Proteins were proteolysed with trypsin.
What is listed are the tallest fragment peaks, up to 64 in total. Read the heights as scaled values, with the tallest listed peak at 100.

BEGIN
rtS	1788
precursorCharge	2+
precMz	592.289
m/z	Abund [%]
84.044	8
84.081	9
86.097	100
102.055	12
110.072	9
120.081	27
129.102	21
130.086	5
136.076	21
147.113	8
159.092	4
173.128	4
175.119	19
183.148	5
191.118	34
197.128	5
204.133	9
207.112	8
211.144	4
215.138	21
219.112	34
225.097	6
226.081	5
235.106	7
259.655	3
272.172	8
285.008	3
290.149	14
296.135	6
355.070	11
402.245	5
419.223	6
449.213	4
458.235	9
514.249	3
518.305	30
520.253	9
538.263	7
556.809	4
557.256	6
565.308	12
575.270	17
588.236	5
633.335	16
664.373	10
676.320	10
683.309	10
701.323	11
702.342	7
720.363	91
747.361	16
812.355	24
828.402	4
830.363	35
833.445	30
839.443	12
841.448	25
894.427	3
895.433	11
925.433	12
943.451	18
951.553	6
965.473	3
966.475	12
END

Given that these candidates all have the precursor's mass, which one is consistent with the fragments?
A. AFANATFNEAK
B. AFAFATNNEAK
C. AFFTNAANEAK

(B)
Matched b and y ions by option: 5 for A, 8 for B and 3 for C.

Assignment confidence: 99%
Ion assignments:
84.044	E-H2O immonium
84.081	K-NH3 immonium
102.055	E immonium
120.081	F immonium
129.102	y1-H2O
130.086	y1-NH3
147.113	y1
191.118	a2
219.112	b2
290.149	b3
575.270	y5
676.320	y6
747.361	y7
894.427	y8
965.473	y9